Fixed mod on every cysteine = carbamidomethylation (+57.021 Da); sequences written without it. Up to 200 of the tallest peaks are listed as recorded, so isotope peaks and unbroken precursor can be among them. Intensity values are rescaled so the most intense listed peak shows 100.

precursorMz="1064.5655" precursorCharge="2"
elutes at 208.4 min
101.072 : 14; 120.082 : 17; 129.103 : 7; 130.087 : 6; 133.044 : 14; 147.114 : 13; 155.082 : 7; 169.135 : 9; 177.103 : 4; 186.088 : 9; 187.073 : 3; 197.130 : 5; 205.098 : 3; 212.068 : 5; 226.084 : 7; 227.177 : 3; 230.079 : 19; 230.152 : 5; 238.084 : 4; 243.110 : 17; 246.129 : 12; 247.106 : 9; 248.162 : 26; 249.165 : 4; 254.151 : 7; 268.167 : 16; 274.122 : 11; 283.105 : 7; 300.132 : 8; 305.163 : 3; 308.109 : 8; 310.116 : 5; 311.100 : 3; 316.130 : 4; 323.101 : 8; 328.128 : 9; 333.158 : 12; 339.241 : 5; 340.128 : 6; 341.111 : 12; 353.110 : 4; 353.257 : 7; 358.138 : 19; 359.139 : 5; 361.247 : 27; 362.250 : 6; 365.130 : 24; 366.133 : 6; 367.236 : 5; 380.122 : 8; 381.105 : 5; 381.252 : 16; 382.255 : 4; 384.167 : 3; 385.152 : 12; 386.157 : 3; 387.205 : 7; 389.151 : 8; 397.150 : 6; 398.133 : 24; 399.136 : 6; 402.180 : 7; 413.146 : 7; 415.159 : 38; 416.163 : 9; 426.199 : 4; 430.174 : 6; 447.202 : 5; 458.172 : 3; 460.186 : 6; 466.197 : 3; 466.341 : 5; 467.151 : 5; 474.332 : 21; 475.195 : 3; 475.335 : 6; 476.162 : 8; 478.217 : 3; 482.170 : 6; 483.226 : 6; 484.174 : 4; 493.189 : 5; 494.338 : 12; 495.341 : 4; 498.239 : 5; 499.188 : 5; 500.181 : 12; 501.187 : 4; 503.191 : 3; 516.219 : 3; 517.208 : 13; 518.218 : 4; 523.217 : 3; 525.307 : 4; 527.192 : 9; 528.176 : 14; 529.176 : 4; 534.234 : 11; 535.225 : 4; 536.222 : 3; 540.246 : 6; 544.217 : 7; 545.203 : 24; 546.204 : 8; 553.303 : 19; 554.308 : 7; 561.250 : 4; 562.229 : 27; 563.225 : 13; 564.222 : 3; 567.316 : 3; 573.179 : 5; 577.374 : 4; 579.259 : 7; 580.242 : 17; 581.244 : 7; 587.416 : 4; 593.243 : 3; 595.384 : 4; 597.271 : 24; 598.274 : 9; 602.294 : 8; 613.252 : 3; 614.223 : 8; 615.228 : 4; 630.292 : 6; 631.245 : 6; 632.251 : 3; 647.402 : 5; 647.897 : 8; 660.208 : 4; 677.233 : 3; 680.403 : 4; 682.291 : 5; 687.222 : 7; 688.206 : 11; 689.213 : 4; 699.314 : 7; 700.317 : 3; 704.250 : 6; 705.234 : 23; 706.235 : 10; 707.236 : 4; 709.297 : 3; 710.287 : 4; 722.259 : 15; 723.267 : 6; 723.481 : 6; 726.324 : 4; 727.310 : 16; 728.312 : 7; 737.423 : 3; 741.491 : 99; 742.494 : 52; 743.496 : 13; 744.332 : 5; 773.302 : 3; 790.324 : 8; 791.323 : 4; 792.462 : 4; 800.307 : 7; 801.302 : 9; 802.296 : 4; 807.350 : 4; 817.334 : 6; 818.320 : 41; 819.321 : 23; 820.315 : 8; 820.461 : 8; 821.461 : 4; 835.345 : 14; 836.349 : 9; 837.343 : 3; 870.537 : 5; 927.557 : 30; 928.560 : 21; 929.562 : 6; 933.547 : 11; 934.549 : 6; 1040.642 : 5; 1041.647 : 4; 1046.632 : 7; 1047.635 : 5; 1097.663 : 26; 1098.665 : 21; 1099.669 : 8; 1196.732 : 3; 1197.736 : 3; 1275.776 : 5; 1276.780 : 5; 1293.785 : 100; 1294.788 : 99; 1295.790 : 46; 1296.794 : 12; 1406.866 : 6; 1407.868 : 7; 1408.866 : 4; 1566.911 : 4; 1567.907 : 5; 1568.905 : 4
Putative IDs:
* DNQGFCIPVGLGEPGLLLTK - confident
Mass error: +6.1 ppm; Share of listed intensity explained: 70%; Source protein: Long-chain fatty acid transport protein 5 (SLC27A5, Q9Y2P5); Residues: 479-498; Stretches of unproven order: D1-N2, P14-G15
Assigned peaks:
101.072,immonium Q
120.082,immonium F
129.103,y1-H2O
130.087,y1-NH3
133.044,immonium C(cam)
147.114,y1
155.082,PG internal
169.135,PV-CO internal
177.103,GF-CO internal
186.088,QG internal
187.073,GE internal
197.130,PV internal
205.098,GF internal
212.068,b2-H2O
227.177,LL internal
230.079,b2
230.152,y2-H2O
243.110,NQ internal
246.129,CI-CO internal
248.162,y2
249.165,y2 iso1
254.151,PVG internal
268.167,PGL internal
274.122,CI internal
300.132,NQG internal
308.109,FC internal
333.158,QGF internal
340.128,b3-H2O
341.111,b3-NH3
358.138,b3
359.139,b3 iso1
361.247,y3
362.250,y3 iso1
365.130,GFC internal
366.133,GFC internal iso1
367.236,IPVG internal
381.252,PGLL internal
382.255,PGLL internal iso1
397.150,b4-H2O
398.133,b4-NH3
399.136,b4-NH3 iso1
415.159,b4
416.163,b4 iso1
447.202,NQGF internal
474.332,y4
475.335,y4 iso1
478.217,GFCI internal
493.189,QGFC internal
494.338,PGLLL internal
495.341,PGLLL internal iso1
534.234,a5
544.217,b5-H2O
545.203,b5-NH3
546.204,b5-NH3 iso1
553.303,PVGLGE internal
554.308,PVGLGE internal iso1
562.229,b5
587.416,y5
595.384,PGLLLT internal
647.402,y13^2+
647.897,y13^2+ iso1
704.250,b6-H2O
705.234,b6-NH3
706.235,b6-NH3 iso1
707.236,b6-NH3 iso2
722.259,b6
723.267,b6 iso1
723.481,y7-H2O
741.491,y7
742.494,y7 iso1
743.496,y7 iso2
807.350,a7
817.334,b7-H2O
818.320,b7-NH3
819.321,b7-NH3 iso1
835.345,b7
836.349,b7 iso1
870.537,y8
927.557,y9
928.560,y9 iso1
929.562,y9 iso2
1040.642,y10
1041.647,y10 iso1
1097.663,y11
1098.665,y11 iso1
1099.669,y11 iso2
1196.732,y12
1197.736,y12 iso1
1275.776,y13-H2O
1276.780,y13-H2O iso1
1293.785,y13
1294.788,y13 iso1
1295.790,y13 iso2
1296.794,y13 iso3
1406.866,y14
1407.868,y14 iso1
1408.866,y14 iso2
1566.911,y15
1567.907,y15 iso1
1568.905,y15 iso2

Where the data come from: Organism(s): Homo sapiens. Sample conditions: method: Q Exactive, LC-MS/MS. Digestion: trypsin. Fragment ions were generated by HCD.